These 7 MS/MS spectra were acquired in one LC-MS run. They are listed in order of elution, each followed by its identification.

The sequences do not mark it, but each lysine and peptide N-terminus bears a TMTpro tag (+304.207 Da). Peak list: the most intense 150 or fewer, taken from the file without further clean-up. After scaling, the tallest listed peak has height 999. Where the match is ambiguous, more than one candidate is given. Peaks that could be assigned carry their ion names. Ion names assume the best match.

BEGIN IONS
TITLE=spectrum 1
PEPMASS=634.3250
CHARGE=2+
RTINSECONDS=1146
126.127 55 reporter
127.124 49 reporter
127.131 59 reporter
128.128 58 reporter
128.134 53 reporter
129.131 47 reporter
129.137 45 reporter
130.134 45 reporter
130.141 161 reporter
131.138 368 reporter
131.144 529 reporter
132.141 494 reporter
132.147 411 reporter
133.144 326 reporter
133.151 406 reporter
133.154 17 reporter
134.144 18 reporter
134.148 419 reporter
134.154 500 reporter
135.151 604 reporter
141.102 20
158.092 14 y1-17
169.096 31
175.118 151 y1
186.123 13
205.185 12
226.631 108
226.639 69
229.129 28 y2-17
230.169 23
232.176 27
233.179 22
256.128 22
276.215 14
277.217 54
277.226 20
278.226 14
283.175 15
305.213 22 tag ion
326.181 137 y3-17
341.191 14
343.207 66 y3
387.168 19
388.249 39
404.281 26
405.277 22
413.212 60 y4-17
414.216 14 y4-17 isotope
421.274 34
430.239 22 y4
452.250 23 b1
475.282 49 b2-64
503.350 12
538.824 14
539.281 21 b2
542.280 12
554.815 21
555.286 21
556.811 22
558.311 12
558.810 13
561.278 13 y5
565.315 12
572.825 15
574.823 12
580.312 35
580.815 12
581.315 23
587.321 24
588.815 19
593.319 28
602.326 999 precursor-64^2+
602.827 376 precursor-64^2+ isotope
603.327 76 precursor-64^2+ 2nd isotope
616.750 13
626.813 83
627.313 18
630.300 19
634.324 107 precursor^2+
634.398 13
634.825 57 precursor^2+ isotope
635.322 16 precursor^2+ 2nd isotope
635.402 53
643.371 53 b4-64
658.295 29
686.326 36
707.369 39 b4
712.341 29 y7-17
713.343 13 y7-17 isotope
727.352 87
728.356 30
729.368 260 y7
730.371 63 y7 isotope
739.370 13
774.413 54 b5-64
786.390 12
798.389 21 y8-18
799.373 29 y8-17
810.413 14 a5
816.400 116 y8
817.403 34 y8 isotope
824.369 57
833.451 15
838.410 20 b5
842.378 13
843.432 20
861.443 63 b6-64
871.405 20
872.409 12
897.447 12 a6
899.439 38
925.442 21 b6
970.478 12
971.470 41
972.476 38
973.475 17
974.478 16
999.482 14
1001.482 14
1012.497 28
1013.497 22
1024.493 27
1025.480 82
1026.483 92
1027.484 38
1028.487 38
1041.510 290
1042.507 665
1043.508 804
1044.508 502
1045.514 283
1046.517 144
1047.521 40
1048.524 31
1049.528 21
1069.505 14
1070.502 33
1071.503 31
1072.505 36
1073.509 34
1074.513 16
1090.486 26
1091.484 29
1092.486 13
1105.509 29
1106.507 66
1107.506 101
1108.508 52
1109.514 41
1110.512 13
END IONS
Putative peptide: M[Oxidation]SPAMSPAR - 99%
PTMs: oxidation on M1
Precursor error: -2.4 ppm
Backbone bonds with an ion: 6 of 8
Protein: Titin (Ttn, A2ASS6)
Organism: Mus musculus

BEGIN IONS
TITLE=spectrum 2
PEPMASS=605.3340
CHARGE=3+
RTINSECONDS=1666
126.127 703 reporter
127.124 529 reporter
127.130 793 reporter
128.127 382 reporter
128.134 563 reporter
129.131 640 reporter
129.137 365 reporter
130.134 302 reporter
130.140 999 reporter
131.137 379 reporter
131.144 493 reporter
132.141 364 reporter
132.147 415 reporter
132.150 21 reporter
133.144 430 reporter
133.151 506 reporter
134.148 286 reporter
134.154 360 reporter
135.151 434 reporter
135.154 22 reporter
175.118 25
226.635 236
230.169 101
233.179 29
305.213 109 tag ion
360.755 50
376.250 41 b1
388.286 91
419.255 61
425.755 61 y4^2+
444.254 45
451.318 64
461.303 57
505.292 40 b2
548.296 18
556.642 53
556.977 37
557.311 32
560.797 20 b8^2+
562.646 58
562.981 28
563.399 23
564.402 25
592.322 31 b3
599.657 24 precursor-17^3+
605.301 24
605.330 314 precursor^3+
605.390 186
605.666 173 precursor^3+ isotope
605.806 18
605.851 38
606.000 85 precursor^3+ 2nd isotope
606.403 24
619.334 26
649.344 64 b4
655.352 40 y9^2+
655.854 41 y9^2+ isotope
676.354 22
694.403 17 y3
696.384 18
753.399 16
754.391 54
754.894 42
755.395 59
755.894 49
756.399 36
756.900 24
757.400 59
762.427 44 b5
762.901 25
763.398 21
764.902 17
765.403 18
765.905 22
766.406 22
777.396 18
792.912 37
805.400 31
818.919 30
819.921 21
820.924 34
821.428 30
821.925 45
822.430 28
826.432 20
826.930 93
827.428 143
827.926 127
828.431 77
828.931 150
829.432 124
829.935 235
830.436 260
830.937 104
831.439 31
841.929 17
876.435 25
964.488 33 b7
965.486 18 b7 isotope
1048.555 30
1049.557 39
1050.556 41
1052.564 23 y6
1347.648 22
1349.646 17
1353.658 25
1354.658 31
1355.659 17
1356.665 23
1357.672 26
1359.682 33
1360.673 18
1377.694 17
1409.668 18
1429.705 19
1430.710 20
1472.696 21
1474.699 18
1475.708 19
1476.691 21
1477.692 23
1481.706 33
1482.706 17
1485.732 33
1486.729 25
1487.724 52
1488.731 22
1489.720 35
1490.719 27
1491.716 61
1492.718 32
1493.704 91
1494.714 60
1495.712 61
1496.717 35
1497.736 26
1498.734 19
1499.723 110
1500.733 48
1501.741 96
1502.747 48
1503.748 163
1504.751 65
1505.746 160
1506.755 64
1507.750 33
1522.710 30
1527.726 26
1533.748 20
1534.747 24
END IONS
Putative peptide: AESGLSDRKDQ - 90%
PTMs: only the fixed ones
Precursor error: -1.4 ppm
Backbone bonds with an ion: 7 of 10
Protein: Protein THEM6 (Them6, Q80ZW2)
Organism: Mus musculus

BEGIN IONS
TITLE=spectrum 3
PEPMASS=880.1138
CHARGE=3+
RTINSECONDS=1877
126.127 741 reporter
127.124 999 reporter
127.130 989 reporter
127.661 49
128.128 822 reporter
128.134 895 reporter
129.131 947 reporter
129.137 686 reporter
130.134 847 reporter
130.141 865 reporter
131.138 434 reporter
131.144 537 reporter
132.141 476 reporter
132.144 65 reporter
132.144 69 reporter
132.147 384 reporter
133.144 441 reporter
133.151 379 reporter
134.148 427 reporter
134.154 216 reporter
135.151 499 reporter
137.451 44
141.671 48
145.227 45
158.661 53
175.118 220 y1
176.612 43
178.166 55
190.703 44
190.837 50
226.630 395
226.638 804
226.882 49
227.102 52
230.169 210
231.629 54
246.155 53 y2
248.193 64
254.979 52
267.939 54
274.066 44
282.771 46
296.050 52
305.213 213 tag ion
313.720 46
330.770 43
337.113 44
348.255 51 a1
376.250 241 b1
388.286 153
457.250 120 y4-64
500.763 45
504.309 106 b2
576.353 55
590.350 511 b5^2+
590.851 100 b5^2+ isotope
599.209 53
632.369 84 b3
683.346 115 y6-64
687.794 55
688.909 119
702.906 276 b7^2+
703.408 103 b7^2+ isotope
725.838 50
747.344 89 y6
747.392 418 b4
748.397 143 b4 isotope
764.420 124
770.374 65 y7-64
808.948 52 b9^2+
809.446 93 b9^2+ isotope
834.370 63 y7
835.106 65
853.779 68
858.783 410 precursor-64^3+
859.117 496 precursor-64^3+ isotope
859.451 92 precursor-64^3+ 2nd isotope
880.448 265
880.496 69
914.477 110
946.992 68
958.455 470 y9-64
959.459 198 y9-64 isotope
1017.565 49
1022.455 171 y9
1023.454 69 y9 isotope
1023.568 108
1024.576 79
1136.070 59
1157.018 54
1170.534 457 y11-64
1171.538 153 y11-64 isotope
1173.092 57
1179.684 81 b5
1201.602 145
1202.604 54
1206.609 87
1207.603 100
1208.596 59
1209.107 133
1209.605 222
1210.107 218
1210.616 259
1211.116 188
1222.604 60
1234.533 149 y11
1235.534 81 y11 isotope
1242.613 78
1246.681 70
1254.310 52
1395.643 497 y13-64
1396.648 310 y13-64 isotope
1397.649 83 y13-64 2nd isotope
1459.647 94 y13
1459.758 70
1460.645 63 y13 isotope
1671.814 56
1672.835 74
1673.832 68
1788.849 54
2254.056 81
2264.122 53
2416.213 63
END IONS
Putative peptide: AQQDKPQPDSTSPEQM[Oxidation]AR - 99%
PTMs: oxidation on M16
Precursor error: -4.5 ppm
Backbone bonds with an ion: 11 of 17
Protein: PGC-1 and ERR-induced regulator in muscle protein 1 (Perm1, Q149B8)
Organism: Mus musculus

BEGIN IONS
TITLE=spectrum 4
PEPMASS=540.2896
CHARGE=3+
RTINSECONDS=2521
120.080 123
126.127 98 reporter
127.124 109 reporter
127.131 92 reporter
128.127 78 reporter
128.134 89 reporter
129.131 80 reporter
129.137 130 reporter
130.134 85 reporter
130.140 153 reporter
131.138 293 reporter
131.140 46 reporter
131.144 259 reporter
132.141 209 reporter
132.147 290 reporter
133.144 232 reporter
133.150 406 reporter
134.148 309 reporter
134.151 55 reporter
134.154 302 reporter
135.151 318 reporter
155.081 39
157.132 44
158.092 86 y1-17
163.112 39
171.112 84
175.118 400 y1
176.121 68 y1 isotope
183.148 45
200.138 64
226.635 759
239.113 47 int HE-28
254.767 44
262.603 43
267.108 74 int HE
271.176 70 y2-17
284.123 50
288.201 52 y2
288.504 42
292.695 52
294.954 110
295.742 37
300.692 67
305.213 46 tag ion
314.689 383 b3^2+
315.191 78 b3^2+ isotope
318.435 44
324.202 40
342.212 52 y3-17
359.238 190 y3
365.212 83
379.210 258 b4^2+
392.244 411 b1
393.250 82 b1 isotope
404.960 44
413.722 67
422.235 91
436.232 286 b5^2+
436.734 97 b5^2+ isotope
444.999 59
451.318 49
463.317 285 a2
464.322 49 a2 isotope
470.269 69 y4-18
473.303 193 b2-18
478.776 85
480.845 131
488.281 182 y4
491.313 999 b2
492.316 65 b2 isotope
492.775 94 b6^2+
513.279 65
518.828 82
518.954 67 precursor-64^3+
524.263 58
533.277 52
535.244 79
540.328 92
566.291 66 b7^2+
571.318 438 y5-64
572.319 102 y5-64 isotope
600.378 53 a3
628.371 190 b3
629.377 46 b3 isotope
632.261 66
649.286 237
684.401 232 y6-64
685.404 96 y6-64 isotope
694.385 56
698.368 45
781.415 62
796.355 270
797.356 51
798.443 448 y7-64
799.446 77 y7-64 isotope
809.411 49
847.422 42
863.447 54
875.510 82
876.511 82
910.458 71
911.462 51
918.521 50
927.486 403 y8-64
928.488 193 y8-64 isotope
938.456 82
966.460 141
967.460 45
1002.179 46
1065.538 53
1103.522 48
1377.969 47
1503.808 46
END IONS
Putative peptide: SVHENLM[Oxidation]EAIR - 99%
PTMs: oxidation on M7
Precursor error: +0.0 ppm
Backbone bonds with an ion: 10 of 10
Protein: Leiomodin-2 (Lmod2, Q3UHZ5)
Organism: Mus musculus

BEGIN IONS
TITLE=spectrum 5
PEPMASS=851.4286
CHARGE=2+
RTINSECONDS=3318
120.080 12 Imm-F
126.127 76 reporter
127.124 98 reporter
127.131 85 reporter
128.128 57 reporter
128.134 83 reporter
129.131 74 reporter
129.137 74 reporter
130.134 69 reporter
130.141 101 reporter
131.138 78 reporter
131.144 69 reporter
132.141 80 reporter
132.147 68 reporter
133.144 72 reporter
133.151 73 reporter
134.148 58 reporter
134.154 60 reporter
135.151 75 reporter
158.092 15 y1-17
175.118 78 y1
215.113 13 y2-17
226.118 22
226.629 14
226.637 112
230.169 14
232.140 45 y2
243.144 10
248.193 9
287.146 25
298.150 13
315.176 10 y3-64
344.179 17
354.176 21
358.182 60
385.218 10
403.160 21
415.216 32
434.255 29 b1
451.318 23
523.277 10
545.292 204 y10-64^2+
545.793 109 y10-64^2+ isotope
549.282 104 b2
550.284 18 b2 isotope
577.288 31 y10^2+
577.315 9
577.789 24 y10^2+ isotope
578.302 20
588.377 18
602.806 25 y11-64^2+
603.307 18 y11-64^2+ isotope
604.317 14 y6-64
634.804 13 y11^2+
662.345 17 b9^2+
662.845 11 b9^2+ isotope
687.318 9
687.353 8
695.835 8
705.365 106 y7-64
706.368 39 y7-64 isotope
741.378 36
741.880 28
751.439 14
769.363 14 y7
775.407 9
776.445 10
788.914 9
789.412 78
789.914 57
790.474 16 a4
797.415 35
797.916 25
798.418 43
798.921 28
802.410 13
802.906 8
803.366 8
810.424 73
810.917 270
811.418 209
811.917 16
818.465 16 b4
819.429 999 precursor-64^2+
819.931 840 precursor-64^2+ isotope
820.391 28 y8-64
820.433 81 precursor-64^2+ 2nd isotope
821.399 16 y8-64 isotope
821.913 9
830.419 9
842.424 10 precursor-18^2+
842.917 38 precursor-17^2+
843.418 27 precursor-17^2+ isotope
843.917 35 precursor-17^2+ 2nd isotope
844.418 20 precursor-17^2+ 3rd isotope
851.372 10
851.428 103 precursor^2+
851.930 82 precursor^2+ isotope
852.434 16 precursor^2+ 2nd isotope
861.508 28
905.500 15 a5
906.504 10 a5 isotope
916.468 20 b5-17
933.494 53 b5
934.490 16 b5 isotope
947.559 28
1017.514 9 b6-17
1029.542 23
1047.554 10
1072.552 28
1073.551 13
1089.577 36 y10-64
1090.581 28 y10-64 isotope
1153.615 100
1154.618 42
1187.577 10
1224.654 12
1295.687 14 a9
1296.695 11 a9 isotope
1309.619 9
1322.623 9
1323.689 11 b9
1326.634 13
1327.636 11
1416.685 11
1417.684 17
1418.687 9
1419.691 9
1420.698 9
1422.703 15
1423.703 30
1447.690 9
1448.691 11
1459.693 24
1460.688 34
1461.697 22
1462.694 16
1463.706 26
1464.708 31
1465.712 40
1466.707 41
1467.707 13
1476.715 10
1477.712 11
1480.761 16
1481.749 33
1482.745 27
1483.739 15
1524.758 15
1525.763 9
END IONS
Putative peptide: EDLRDTFAAM[Oxidation]GR - 90%
PTMs: oxidation on M10
Precursor error: -2.9 ppm
Backbone bonds with an ion: 7 of 11

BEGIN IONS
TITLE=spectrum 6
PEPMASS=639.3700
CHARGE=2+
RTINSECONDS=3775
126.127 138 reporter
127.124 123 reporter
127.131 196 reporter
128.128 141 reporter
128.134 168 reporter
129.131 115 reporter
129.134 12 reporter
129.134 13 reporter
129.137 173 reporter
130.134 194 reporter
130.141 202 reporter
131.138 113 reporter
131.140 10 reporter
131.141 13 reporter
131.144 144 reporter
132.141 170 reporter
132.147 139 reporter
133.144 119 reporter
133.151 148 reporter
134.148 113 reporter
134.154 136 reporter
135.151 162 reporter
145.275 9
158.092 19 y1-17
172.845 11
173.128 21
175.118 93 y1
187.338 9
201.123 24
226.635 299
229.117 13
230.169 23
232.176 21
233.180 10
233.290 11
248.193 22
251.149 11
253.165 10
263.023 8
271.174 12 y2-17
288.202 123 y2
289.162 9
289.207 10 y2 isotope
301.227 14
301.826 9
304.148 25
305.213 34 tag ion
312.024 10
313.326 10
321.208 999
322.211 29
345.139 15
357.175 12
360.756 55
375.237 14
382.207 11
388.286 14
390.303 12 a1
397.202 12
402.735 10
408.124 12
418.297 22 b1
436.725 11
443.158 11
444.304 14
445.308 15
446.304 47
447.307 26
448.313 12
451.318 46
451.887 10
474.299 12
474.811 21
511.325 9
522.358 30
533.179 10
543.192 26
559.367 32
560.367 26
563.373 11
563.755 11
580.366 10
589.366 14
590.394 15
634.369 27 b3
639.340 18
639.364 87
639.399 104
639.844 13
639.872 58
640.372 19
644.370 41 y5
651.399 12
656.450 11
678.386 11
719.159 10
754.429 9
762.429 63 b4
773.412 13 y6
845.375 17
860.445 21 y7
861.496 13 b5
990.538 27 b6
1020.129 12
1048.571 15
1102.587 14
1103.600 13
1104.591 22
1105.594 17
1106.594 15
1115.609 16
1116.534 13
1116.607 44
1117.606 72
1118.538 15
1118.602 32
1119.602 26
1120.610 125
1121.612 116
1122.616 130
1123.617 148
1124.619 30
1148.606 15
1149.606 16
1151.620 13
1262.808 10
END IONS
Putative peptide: LSEQVELR - 90%
PTMs: only the fixed ones
Precursor error: -4.5 ppm
Backbone bonds with an ion: 7 of 7
Protein: Patatin-like phospholipase domain-containing protein 2 (Pnpla2, Q8BJ56)
Organism: Mus musculus

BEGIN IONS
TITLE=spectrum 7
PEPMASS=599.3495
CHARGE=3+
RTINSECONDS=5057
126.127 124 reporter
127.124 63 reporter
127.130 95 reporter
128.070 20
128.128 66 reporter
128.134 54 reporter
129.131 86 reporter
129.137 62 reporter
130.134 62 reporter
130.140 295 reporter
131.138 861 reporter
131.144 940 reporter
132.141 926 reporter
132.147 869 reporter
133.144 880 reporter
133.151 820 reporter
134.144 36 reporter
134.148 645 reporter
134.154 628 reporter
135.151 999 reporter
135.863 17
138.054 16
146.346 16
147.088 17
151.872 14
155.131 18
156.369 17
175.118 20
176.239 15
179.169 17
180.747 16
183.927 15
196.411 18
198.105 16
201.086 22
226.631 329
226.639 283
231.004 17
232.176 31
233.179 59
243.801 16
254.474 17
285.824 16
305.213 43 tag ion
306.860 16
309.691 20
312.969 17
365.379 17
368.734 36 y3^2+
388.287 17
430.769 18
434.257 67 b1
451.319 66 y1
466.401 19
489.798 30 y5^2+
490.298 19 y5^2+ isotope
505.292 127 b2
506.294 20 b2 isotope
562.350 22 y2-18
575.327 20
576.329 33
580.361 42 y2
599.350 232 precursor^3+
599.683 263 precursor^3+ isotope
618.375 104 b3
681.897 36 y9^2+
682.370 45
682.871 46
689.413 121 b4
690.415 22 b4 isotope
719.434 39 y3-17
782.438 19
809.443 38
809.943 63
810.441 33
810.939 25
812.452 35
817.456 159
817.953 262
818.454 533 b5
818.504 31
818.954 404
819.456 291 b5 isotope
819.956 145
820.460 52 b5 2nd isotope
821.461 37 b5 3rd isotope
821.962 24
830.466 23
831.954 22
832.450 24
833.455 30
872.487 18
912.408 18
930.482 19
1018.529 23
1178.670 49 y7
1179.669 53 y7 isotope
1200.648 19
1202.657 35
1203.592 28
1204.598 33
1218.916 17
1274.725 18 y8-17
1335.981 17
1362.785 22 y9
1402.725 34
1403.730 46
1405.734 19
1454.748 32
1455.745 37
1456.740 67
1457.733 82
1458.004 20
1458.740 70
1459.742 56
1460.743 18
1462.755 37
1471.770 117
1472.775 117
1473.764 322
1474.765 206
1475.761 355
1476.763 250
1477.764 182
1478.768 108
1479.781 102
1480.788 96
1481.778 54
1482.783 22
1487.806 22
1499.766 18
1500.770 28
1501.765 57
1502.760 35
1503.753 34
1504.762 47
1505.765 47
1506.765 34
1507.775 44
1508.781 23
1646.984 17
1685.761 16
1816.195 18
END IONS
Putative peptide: EAIAELEREK - 99%
PTMs: only the fixed ones
Precursor error: -3.9 ppm
Backbone bonds with an ion: 8 of 9
Protein: Plectin (Plec, Q9QXS1)
Organism: Mus musculus

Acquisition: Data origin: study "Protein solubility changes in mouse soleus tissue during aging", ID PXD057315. The sample was taken from Mus musculus. Tissue fractions run on short gels, in-gel trypsin digestion, 18-plex TMT labelling, basic pH reverse phase fractionation, nano C18 LC-MS/MS (90 min gradient) on Orbitrap Exploris 480, data-dependent HCD. Recorded for this sample: run type: fraction series; material: soleus muscle; fraction: 54. The protein sample was treated with trypsin for digestion. Instrument: Orbitrap Exploris 480, HCD.